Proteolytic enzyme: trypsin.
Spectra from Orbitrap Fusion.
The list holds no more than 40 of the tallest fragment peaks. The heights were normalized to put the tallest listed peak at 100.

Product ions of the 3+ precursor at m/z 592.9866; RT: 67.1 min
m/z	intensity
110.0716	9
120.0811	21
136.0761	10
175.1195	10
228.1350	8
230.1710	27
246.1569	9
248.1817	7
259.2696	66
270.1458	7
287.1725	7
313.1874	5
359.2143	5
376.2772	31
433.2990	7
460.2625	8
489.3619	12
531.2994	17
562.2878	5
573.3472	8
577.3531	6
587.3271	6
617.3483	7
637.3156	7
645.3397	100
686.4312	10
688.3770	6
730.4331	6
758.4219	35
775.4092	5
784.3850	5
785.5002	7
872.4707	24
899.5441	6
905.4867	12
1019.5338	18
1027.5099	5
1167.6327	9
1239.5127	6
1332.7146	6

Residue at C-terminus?
Arginine (R)

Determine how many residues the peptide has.
Length: 14 residues.

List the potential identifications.
#1 [TMT6plex]-ETANINFIGNVEAR | 99%

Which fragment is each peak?
645.3397 → b(4)
758.4219 → b(5)
230.1710 → whole tag
872.4707 → b(6)
120.0811 → imm F
1019.5338 → b(7)
531.2994 → b(3)
905.4867 → y(8)
175.1195 → y(1)
246.1569 → y(2)
228.1350 → internal-NI
460.2625 → b(2)
617.3483 → a(4)
730.4331 → a(5)
359.2143 → b(1)

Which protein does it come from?
Phosphate acyltransferase (plsX, P71018), residues 198 to 211.